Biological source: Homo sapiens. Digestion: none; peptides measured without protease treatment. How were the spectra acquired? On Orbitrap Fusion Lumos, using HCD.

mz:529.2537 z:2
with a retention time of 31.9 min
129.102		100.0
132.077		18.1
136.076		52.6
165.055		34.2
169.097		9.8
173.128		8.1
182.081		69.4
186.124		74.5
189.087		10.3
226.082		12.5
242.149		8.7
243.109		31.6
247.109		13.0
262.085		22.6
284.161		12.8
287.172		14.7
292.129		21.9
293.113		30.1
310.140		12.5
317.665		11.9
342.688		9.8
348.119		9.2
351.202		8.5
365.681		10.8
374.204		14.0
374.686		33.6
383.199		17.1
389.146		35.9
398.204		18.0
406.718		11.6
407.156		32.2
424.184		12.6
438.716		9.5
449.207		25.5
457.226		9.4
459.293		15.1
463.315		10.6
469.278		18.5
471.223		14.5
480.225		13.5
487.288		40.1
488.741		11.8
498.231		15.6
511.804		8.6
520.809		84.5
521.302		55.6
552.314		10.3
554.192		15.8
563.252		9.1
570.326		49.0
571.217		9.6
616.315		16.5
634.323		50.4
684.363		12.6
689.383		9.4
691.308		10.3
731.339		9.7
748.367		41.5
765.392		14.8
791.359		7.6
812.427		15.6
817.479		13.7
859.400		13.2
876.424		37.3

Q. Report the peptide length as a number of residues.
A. A total of 9 residues.

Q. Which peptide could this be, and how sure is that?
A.
* GKTSLM(ox)NQY 99%

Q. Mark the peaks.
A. 136.076 [imm(Y)], 169.097 [b2-17], 182.081 [y1], 186.124 [b2], 189.087 [int TS], 243.109 [int NQ], 262.085 [int M(ox)N], 287.172 [b3], 292.129 [y2-18], 293.113 [y2-17], 310.140 [y2], 317.665 [b6^2], 365.681 [b7-18^2], 374.204 [b4], 374.686 [b7^2], 407.156 [y3-17], 424.184 [y3], 438.716 [b8^2], 449.207 [int TSLM(ox)], 459.293 [a5], 469.278 [b5-18], 487.288 [b5], 554.192 [y4-17], 570.326 [b6-64], 571.217 [y4], 616.315 [b6-18], 634.323 [b6], 684.363 [b7-64], 731.339 [b7-17], 748.367 [b7], 812.427 [b8-64], 859.400 [b8-17], 876.424 [b8]

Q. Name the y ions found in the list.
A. y1, y2, y3 and y4.

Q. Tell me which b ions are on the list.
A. b2, b3, b4, b5, b6, b7 and b8.